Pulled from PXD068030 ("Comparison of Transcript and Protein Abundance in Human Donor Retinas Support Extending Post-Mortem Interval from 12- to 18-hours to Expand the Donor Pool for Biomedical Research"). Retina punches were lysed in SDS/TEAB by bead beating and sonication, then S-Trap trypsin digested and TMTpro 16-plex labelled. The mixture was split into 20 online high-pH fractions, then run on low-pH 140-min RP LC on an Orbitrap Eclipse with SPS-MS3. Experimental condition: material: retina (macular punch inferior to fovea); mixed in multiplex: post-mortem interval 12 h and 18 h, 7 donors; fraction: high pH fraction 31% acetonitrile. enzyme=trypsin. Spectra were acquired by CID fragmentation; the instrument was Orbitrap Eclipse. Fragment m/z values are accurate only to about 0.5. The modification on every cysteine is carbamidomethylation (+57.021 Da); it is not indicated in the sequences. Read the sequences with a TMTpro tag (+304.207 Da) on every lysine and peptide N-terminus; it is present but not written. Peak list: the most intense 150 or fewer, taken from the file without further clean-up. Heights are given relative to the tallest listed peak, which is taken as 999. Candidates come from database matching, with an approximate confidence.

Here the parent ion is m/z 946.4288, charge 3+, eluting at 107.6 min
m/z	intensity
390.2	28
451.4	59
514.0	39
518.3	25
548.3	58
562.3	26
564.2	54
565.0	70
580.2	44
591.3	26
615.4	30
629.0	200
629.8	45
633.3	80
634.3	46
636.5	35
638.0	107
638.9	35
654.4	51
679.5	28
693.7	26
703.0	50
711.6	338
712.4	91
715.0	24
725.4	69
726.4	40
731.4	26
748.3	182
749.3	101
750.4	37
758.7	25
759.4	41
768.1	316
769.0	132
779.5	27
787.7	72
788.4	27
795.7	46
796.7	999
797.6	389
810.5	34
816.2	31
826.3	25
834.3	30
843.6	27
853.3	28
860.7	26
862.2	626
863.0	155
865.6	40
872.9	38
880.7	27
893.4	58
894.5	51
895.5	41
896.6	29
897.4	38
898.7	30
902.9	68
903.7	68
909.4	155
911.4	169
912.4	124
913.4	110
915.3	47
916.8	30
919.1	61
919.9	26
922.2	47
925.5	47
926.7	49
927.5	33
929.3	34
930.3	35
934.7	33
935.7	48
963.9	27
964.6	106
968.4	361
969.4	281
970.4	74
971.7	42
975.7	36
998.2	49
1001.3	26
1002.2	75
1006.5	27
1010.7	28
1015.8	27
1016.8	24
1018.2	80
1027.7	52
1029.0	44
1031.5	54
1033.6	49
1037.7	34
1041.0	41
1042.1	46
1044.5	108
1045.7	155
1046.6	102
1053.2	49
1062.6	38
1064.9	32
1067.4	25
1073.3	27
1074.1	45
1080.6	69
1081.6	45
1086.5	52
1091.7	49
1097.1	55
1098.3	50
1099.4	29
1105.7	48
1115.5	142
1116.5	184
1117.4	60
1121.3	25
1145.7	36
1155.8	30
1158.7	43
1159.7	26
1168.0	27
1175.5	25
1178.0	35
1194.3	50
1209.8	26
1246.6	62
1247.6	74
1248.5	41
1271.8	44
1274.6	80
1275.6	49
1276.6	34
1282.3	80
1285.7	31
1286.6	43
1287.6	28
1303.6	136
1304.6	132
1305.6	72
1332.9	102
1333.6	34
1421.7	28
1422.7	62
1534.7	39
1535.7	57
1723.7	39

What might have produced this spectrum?
DYAASTMTEFLGMFGYDDQNTR
Est. probability: 0.99

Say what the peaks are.
390.2 -> y3, 518.3 -> y4, 633.3 -> y5, 748.3 -> y6, 911.4 -> y7, 968.4 -> y8, 1115.5 -> y9, 1303.6 -> y11, 897.4 -> y15 2+, 654.4 -> b3, 725.4 -> b4, 1044.5 -> b7, 1274.6 -> b9, 638.0 -> b9 2+, 1421.7 -> b10, 711.6 -> b10 2+, 1534.7 -> b11, 768.1 -> b11 2+, 796.7 -> b12 2+, 862.2 -> b13 2+, 1045.7 -> b16 2+, 726.4 -> b4 isotope, 749.3 -> y6 isotope, 912.4 -> y7 isotope, 969.4 -> y8 isotope, 1275.6 -> b9 isotope, 1304.6 -> y11 isotope

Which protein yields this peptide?
Zinc finger protein castor homolog 1 (CASZ1, Q86V15), residues 176 to 197.

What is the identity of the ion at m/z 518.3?
That's y4 at m/z 518.3, in other words the last 4 residues (QNTR), charge 1+.

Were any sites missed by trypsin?
It has none.